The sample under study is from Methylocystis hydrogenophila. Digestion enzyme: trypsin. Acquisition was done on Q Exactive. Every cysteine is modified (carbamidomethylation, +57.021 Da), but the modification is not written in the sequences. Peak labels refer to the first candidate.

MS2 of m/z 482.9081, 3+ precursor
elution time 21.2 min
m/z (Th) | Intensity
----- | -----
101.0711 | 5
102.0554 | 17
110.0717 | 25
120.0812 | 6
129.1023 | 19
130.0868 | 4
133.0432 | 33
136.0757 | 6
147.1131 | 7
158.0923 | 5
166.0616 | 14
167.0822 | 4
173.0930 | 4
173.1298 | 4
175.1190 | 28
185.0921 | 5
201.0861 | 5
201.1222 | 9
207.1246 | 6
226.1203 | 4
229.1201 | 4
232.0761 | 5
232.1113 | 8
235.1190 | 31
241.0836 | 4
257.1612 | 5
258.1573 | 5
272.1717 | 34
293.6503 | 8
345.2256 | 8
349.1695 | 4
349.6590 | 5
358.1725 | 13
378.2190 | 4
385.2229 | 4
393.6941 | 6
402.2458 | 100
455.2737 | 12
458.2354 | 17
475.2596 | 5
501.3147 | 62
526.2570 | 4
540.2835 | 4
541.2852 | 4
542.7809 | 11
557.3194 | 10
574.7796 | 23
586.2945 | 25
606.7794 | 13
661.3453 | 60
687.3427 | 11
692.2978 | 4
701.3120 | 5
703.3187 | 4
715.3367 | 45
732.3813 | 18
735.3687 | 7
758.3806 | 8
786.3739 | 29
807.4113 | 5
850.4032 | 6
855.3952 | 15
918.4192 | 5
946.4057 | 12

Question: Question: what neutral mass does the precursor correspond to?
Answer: A neutral mass of 1445.702 Da follows from (m/z − 1.00728) × 3.

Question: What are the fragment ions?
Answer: 175.1190 = y1, 345.2256 = y3, 402.2458 = y4, 501.3147 = y5, 661.3453 = y6, 732.3813 = y7, 258.1573 = b2, 458.2354 = b4, 586.2945 = b5, 293.6503 = b5²⁺, 715.3367 = b6, 358.1725 = b6²⁺, 786.3739 = b7, 393.6941 = b7²⁺, 946.4057 = b8, 158.0923 = y1-NH3, 257.1612 = y2-NH3, 385.2229 = y4-NH3, 349.1695 = b6-H2O²⁺, 349.6590 = b6-NH3²⁺, 687.3427 = a6, 758.3806 = a7, 173.0930 = internal-AE-CO, 201.0861 = internal-AE, 232.0761 = internal-AC, 101.0711 = immonium Q, 102.0554 = immonium E, 133.0432 = immonium C(cam)

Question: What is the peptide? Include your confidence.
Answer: TRAEQEACVGAVR
Match confidence: 99%

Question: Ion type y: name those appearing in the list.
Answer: y1, y3, y4, y5, y6 and y7.

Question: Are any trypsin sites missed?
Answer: 1 missed, following R2.